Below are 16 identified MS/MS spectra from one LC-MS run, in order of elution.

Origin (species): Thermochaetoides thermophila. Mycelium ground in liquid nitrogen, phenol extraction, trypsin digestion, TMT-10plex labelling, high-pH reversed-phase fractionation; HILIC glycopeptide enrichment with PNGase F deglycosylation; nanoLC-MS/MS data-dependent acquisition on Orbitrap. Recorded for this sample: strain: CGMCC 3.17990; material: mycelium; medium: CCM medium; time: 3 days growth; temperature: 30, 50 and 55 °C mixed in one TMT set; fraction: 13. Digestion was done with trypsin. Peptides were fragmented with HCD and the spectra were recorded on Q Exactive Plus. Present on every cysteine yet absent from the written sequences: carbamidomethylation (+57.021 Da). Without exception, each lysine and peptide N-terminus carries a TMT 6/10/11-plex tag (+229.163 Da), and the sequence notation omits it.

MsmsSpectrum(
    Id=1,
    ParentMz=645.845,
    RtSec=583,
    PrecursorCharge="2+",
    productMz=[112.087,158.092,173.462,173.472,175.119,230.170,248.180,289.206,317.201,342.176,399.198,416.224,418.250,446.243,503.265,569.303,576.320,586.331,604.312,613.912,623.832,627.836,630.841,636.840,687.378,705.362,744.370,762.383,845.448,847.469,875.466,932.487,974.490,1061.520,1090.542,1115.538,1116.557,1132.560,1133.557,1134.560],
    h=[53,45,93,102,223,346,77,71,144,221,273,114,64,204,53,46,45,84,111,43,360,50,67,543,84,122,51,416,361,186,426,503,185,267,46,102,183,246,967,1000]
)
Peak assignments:
y1 +R 175.119
y4 +GPS 416.224
y6 +GL 586.331
y7 +T 687.378
y9 +GT 845.448
y10 +E 974.490
b1 +S 317.201
b2 +E 446.243
b3 +G 503.265
b4 +T 604.312
b5 +T 705.362
b6 +G 762.383
b7 +L 875.466
b8 +G 932.487
y1-NH3 158.092
y3-NH3 342.176
y4-NH3 399.198
y6-NH3 569.303
b6-H2O 744.370
a1 289.206
a2 418.250
a4 576.320
a7 847.469
prec-H2O++ 636.840
imm. R-NH3 112.087
cleaved tag 230.170
Sequence: SEGTTGLGPSR (confidence 0.99)

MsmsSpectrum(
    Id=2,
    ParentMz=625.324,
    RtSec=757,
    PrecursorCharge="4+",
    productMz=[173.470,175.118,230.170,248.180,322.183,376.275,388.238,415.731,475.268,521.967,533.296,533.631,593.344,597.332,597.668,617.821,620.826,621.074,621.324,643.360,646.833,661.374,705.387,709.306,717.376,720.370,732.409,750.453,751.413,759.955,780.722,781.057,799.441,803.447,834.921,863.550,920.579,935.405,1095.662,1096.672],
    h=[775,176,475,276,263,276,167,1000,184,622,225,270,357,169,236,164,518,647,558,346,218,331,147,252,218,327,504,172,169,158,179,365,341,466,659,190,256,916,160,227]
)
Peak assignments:
y1 +R 175.118
y7 709.306
y9 +PE 935.405
y10++ +K 646.833
y11++ +F 720.370
y13++ +TQ 834.921
b5++ 415.731
b9+++ 521.967
b11+++ +PE 597.332
b15+++ 717.376
prec-H2O++++ 620.826
prec-NH3++++ 621.074
cleaved tag 230.170
b11+++ isotope 597.668
prec-NH3++++ isotope 621.324
Sequence: RELSDTQFKPESGSESSR (confidence 0.90)

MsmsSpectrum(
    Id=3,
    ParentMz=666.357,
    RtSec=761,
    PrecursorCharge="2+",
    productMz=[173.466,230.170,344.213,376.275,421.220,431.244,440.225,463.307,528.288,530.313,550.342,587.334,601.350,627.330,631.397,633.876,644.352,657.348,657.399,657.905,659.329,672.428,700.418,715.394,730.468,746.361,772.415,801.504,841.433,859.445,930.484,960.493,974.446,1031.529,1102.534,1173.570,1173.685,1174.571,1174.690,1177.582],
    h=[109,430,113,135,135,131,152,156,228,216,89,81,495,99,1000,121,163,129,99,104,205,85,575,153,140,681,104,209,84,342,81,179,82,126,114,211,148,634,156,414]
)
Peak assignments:
y1 +K 376.275
y2 +S 463.307
y3 +S 550.342
prec-H2O++ 657.348
cleaved tag 230.170
Sequence: GSCTFSSK (confidence 0.90)

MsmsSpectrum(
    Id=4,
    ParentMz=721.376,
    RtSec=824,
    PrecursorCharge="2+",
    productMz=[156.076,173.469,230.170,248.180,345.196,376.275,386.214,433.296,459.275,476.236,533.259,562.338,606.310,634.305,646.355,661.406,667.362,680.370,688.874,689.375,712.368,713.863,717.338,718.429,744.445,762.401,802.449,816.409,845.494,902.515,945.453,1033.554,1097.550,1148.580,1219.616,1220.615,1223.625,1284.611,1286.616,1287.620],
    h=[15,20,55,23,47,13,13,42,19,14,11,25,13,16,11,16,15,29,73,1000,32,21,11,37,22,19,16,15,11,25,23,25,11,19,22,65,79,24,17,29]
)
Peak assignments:
y1 +K 376.275
y2 +G 433.296
y3 +E 562.338
y4 +V 661.406
y8 1097.550
b1 +D 345.196
b2 +M 476.236
b3 +G 533.259
b4 +T 634.305
y5-CH4SO 744.445
y6-CH4SO 845.494
y7-CH4SO 902.515
y8-CH4SO 1033.554
b5-CH4SO 717.338
b6-CH4SO 816.409
b7-CH4SO 945.453
a4 606.310
prec-CH4SO++ 689.375
prec-H2O++ 712.368
cleaved tag 230.170
Sequence: DMGTM[Oxidation]VEGK (confidence 0.90)

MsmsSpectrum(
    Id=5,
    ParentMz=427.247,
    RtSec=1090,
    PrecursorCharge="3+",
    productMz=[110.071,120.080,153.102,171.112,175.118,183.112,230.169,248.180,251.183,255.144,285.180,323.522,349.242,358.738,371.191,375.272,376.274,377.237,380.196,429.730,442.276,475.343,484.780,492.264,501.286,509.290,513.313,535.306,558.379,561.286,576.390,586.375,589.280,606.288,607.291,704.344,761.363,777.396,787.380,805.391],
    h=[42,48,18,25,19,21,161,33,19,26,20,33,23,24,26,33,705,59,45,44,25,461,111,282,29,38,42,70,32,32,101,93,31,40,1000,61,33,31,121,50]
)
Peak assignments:
y1 +K 376.274
y2 +V 475.343
y3 +T 576.390
b1 +F 377.237
b2 +D 492.264
b3 +D 607.291
b4 +P 704.344
b5 +T 805.391
y3-H2O 558.379
b3-H2O 589.280
b5-H2O 787.380
a1 349.242
a5 777.396
imm. F 120.080
cleaved tag 230.169
Sequence: FDDPTVK (confidence 0.99)

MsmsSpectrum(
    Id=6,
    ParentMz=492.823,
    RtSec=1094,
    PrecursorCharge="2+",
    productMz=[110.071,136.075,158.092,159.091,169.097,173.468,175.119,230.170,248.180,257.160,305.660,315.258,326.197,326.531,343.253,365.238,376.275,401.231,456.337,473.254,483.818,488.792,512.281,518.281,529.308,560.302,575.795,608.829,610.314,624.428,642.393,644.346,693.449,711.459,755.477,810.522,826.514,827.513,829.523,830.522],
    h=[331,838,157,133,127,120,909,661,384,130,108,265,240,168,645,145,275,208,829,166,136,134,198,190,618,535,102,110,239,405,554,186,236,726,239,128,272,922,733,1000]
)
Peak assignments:
y1 +R 175.119
y5 529.308
y6 +I 642.393
b1 +I 343.253
b2 +I 456.337
b4 +PA 624.428
b5 +S 711.459
b6 +V 810.522
y1-NH3 158.092
y2-NH3 257.160
y5-NH3 512.281
b5-H2O 693.449
a1 315.258
prec-H2O++ 483.818
int PA 169.097
cleaved tag 230.170
Sequence: IIPASVR (confidence 0.99)

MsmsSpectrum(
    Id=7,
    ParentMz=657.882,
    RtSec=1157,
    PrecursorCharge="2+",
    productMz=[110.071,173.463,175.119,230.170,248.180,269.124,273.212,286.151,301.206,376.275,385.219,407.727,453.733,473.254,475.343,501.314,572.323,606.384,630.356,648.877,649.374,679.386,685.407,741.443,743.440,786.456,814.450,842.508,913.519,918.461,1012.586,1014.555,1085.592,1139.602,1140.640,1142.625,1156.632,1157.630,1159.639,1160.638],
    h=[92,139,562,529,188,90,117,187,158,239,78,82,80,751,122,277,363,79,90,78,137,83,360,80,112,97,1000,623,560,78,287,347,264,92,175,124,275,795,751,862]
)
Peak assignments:
y1 +R 175.119
y4 +VVQ 501.314
y5 +E 630.356
y6 +I 743.440
y7 +V 842.508
y9 +GD 1014.555
b1 +A 301.206
b3 +GD 473.254
b4 +V 572.323
b5 +I 685.407
b6 +E 814.450
b7 +V 913.519
b8 +V 1012.586
b9 +Q 1140.640
y2-NH3 286.151
y3-NH3 385.219
a1 273.212
a6 786.456
prec-H2O++ 648.877
prec-NH3++ 649.374
cleaved tag 230.170
Sequence: AGDVIEVVQR (confidence 0.99)

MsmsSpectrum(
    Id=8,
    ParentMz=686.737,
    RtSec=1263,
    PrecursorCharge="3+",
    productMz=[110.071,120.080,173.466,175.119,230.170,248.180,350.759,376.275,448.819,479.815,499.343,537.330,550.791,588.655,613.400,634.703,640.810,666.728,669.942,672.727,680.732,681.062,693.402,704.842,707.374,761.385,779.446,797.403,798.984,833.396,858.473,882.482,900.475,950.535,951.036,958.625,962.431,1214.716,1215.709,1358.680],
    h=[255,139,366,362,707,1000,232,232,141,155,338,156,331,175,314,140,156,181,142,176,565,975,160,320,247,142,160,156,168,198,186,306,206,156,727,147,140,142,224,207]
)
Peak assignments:
y1 +R 175.119
y6 958.625
y6++ 479.815
y7++ +D 537.330
b7++ 550.791
b10++ +VVD 707.374
prec-H2O+++ 680.732
prec-NH3+++ 681.062
cleaved tag 230.170
Sequence: ELLERDDVVDKLR (confidence 0.90)

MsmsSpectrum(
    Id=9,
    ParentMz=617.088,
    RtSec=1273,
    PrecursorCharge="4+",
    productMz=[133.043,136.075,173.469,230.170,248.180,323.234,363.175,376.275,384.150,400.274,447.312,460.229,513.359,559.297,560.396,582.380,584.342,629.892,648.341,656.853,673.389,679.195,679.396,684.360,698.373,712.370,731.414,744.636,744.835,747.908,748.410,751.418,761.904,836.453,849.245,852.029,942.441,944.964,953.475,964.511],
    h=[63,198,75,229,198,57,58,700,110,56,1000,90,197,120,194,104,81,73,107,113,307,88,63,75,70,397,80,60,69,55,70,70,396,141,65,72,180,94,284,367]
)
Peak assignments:
y1 +K 376.275
y2 +A 447.312
y3 +L 560.396
y12++ 751.418
b2 +LG 400.274
b3 +I 513.359
b4 +C 673.389
b5 +Y 836.453
b6 +Q 964.511
b9++ +PPH 648.341
b10++ +Q 712.370
b11++ +V 761.904
b15++ 953.475
b15-NH3++ 944.964
int PHQ 363.175
int PNGD 384.150
int QPPH 460.229
int PPHQV 559.297
imm. C(cam) 133.043
imm. Y 136.075
cleaved tag 230.170
Sequence: LGICYQPPHQVPNGDLAK (confidence 0.99)

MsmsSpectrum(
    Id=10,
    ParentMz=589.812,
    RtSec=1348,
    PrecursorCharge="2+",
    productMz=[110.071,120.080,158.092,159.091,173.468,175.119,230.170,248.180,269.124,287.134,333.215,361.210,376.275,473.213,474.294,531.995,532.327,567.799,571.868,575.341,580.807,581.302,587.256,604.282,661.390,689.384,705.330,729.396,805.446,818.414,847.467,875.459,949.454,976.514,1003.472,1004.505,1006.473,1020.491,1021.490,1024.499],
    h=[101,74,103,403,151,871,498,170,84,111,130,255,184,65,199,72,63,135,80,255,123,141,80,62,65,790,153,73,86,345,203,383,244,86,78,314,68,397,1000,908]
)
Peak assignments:
y1 +R 175.119
y4 +NWE 604.282
y5 +T 705.330
y6 +L 818.414
b1 +M 361.210
b2 +L 474.294
b3 +T 575.341
b4 +N 689.384
b5 +W 875.459
b6 +E 1004.505
y1-NH3 158.092
y2-NH3 287.134
y3-NH3 473.213
y4-NH3 587.256
a1 333.215
a4 661.390
a5 847.467
a6 976.514
prec-H2O++ 580.807
prec-NH3++ 581.302
imm. W 159.091
cleaved tag 230.170
Sequence: MLTNWER (confidence 0.99)

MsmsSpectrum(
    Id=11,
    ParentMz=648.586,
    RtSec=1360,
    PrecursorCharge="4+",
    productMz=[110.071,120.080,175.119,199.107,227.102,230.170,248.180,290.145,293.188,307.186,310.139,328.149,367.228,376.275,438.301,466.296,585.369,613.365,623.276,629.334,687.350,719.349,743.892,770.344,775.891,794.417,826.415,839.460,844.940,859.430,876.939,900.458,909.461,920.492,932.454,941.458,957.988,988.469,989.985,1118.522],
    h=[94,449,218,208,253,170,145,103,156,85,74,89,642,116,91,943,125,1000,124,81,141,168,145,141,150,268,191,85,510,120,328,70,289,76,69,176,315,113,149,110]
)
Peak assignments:
y1 +R 175.119
y2 +D 290.145
y5 +GFE 623.276
y6 +F 770.344
y12++ 719.349
y13++ +I 775.891
y14++ +T 826.415
y15++ +T 876.939
y16++ +E 941.458
y17++ +P 989.985
b1 +H 367.228
b2 +V 466.296
b3 +F 613.365
b3++ 307.186
b5 +PE 839.460
y10-CH4SO 1118.522
y12-CH4SO++ 687.350
y13-CH4SO++ 743.892
y14-CH4SO++ 794.417
y15-CH4SO++ 844.940
y16-CH4SO++ 909.461
y16-H2O++ 932.454
y17-CH4SO++ 957.988
a2 438.301
a3 585.369
int PE-CO 199.107
int PE 227.102
int PET-H2O 310.139
int PET 328.149
imm. H 110.071
imm. F 120.080
cleaved tag 230.170
Sequence: HVFPETTIVRPAPM[Oxidation]FGFEDR (confidence 0.99)

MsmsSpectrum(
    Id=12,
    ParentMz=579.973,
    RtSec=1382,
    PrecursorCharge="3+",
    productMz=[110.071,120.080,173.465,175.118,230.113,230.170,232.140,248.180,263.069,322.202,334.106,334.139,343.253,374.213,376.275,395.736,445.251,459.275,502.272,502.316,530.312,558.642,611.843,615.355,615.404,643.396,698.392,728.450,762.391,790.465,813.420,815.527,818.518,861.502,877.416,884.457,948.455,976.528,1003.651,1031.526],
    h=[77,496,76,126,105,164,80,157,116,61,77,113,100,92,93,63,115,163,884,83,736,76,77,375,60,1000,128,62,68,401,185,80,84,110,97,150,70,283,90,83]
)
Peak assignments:
y1 +R 175.118
y3 +AQ 374.213
y4 +A 445.251
y5 +G 502.272
y6 +L 615.355
y7 +M[Oxidation] 762.391
y8 +D 877.416
y9 +A 948.455
b2 +TQ 459.275
b3 +A 530.312
b4 +L 643.396
b5 +F 790.465
b6 +A 861.502
b7 +D 976.528
y7-CH4SO 698.392
y8-CH4SO 813.420
y9-CH4SO 884.457
y10-CH4SO 1031.526
a3 502.316
a4 615.404
prec-CH4SO+++ 558.642
int DM[Oxidation] 263.069
int ADM[Oxidation] 334.106
int FAD 334.139
imm. F 120.080
cleaved tag 230.170
Sequence: TQALFADM[Oxidation]LGAAQR (confidence 0.99)

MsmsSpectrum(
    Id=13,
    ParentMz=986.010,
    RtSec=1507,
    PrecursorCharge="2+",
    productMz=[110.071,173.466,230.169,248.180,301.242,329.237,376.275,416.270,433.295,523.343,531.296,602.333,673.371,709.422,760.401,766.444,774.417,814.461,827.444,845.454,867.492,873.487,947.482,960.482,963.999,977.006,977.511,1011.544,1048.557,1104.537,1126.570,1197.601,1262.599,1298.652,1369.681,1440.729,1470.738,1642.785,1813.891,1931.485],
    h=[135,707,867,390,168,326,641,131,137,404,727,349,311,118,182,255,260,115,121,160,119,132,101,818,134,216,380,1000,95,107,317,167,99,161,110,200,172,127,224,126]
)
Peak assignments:
y1 +K 376.275
y2 +F 523.343
y3 +W 709.422
y4 +G 766.444
y5 +T 867.492
y7 +GS 1011.544
y8 +D 1126.570
y9 +A 1197.601
y10 +T 1298.652
y11 +A 1369.681
y12 +A 1440.729
y14 +SD 1642.785
b1 +V 329.237
b2 +S 416.270
b3 +D 531.296
b4 +A 602.333
b5 +A 673.371
b6 +T 774.417
b7 +A 845.454
b8 +D 960.482
b10 +GS 1104.537
b12 +TG 1262.599
b7-H2O 827.444
a1 301.242
prec-H2O++ 977.006
cleaved tag 230.169
prec-H2O++ isotope 977.511
Sequence: VSDAATADGSTGWFK (confidence 0.99)

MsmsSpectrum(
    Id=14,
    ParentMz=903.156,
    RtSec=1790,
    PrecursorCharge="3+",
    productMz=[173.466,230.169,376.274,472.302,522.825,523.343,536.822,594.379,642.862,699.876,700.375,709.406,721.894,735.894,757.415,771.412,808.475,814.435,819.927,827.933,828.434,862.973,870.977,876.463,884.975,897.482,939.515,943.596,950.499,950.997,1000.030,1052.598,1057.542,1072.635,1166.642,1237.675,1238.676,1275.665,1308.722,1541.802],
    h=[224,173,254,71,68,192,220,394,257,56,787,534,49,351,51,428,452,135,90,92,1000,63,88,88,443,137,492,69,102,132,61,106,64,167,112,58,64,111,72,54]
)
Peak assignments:
y1 +K 376.274
y2 +F 523.343
y3 +A 594.379
y4 +D 709.406
y5 +V 808.475
y6 +M 939.515
y7 +L 1052.598
y8 +N 1166.642
y9 +A 1237.675
y10 +A 1308.722
b4 943.596
b4++ 472.302
b5 +E 1072.635
b5++ 536.822
b7++ +PD 642.862
b8++ +D 700.375
b9++ +A 735.894
b10++ +A 771.412
b11++ +N 828.434
b12++ +L 884.975
b13++ +M 950.499
b14++ +V 1000.030
b15++ +D 1057.542
b11-NH3++ 819.927
b12-NH3++ 876.463
prec-NH3+++ 897.482
cleaved tag 230.169
b13++ isotope 950.997
y9 isotope 1238.676
Sequence: EKLNEPDDAANLMVDAFK (confidence 0.98)

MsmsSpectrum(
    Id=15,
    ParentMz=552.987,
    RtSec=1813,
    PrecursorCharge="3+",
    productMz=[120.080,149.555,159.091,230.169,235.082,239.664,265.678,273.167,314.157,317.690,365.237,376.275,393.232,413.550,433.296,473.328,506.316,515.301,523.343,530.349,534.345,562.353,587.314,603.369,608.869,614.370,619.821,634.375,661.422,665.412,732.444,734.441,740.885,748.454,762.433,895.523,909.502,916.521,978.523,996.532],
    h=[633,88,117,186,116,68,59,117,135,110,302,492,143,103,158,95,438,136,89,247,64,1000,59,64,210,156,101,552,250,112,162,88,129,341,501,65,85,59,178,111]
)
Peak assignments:
y1 +K 376.275
y2 +W 562.353
y3 +V 661.422
y4 +S 748.454
y5 +F 895.523
b1 +Y 393.232
b2 +I 506.316
b3 +Q 634.375
b4 +Q 762.433
b5 +F 909.502
b6 +S 996.532
y2-NH3++ 273.167
b6-H2O 978.523
a1 365.237
a4 734.441
imm. F 120.080
imm. W 159.091
cleaved tag 230.169
Sequence: YIQQFSVWK (confidence 0.99)

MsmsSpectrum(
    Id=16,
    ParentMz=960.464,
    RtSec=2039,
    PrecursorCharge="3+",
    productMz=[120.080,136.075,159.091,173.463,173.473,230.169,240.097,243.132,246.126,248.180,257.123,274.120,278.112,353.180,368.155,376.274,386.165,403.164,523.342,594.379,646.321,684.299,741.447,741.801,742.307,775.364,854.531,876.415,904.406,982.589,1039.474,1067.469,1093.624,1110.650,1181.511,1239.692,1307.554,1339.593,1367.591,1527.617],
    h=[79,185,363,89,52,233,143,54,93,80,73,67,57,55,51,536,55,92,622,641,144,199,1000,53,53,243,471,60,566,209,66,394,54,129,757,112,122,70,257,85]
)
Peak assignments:
y1 +K 376.274
y2 +F 523.342
y3 +A 594.379
y4 +F 741.447
y5 +L 854.531
y6 +Q 982.589
y7 +Q 1110.650
y8 +E 1239.692
b4 646.321
b5 +E 775.364
b6 +E 904.406
b7 +Y 1067.469
b8 +N 1181.511
b9 +W 1367.591
b10 +C 1527.617
y7-NH3 1093.624
a6 876.415
a7 1039.474
a9 1339.593
int LE 243.132
int CL-CO 246.126
int QQ 257.123
int CL 274.120
int YN 278.112
int EQQ-H2O 368.155
int EQQ 386.165
int CLE 403.164
imm. F 120.080
imm. Y 136.075
imm. W 159.091
cleaved tag 230.169
Sequence: GETEEEYNWCLEQQLFAFK (confidence 0.99)